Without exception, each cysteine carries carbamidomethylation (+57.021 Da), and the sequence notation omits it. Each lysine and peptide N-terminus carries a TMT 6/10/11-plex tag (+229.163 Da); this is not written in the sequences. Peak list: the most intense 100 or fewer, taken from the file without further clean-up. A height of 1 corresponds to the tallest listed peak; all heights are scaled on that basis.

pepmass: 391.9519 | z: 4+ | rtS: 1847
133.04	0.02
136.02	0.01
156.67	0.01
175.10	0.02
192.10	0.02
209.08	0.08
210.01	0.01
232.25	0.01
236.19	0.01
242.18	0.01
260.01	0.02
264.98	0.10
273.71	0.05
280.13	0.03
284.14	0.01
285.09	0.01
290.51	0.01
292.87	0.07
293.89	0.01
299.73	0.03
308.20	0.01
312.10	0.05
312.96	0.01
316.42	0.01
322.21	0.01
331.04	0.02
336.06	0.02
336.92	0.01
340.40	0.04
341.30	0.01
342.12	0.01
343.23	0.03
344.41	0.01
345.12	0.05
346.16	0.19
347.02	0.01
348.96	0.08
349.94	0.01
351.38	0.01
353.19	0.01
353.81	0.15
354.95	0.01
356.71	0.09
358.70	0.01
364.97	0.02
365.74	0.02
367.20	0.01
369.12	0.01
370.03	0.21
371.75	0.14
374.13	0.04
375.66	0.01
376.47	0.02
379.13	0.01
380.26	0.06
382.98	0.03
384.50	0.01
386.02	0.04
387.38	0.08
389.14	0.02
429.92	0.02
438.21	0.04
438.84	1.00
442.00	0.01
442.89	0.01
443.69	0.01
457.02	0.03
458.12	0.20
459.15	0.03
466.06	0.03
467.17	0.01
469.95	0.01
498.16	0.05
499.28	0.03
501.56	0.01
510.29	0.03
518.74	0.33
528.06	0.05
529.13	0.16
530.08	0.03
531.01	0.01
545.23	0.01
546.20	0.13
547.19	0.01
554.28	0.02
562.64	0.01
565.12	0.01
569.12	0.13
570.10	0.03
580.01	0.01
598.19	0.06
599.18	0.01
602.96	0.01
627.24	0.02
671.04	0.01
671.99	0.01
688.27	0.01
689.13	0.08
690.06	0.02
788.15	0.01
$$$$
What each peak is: 312.10 y2 +HR, 498.16 y4 +GE, 569.12 y5 +A, 353.81 y6++ +H, 438.84 y8++ +VA, 518.74 y9++ +C, 346.16 y9+++, 370.03 y10+++ +A, 343.23 b1 +L, 458.12 b2 +D, 529.13 b3 +A, 264.98 b3++, 459.15 b2 isotope, 530.08 b3 isotope, 570.10 y5 isotope
Rank 1: LDACVAHAGEHR, probability 99%
Elemental formula: C62[13C]4H106N21[15N]O20S | Share of listed intensity explained: 56% | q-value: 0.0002 | Protein: Semaphorin-4F (Sema4f, Q9Z123) | Taxon: Mus musculus | Precursor neutral mass: 1563.778 Da

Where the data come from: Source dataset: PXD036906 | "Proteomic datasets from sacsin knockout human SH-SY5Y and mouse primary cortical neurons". The sample derives from Mus musculus. Protein digestion was performed with trypsin. Frag. method: CID. The fragment scans are low resolution (about ±0.5 m/z).